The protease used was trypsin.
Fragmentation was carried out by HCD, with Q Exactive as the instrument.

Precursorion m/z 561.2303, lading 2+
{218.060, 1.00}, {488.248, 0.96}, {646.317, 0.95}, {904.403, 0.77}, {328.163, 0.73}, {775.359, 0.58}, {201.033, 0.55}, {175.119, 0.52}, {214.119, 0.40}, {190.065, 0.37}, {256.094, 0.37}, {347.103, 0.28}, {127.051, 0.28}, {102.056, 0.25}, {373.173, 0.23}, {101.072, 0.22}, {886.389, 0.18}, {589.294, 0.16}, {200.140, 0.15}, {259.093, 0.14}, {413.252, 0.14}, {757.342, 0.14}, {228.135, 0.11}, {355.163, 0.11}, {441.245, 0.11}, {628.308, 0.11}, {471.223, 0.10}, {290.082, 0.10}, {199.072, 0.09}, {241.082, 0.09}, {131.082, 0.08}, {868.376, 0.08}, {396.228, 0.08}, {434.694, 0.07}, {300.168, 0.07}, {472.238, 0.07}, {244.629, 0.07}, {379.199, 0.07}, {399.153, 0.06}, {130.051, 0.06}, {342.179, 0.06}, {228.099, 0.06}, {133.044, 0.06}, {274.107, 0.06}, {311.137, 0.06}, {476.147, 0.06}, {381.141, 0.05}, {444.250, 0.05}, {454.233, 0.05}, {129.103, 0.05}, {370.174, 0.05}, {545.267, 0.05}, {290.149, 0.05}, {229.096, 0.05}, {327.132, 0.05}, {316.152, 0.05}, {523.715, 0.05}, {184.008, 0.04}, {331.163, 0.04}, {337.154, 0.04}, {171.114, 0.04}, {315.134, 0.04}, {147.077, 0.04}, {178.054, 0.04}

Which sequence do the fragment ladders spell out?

Precursor: m/z 561.2303; charge: 2+; neutral mass: 1120.446 Da.

In the y series, reading runs from the C-terminus and begins at water plus a proton (19.018):
y1 175.119: +156.101 = R
y2 290.149: +115.030 = D
y4 488.248: +198.099 = maybe P + T; order not shown
y5 589.294: +101.046 = T
y6 646.317: +57.023 = G
y7 775.359: +129.042 = E
y8 904.403: +129.044 = E
From the last y ion to the whole peptide (MH+): 217.05 = maybe C(+57.02) + G; order not shown

b series, read from the N-terminus, beginning at a proton (1.007):
b2 218.060: +217.053 = maybe C(+57.02) + G; order not shown
b3 347.103: +129.043 = E
b4 476.147: +129.044 = E

Reading, N- to C-terminus: <217.053>EEGT<198.099>DR (unresolved stretches are given as masses).

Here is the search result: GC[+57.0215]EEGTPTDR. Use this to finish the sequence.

- GC[+57.0215]: calculated 217.052, observed 217.053
- PT: calculated 198.100, observed 198.099
Peptide mass: 1120.446 Da (calculated).

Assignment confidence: 99%
Annotated peaks:
immonium E: 102.056
immonium C(cam): 133.044
y1+: 175.119
a2+: 190.065
b2+: 218.060
internal EE-H2O: 241.082
internal EE: 259.093
internal C[+57.0215]E: 290.082
y2+: 290.149
b3+: 347.103
y4-NH3+: 471.223
b4+: 476.147
y4+: 488.248
y9-H2O++: 523.715
y5+: 589.294
y6-H2O+: 628.308
y6+: 646.317
y7+: 775.359
y8-H2O+: 886.389
y8+: 904.403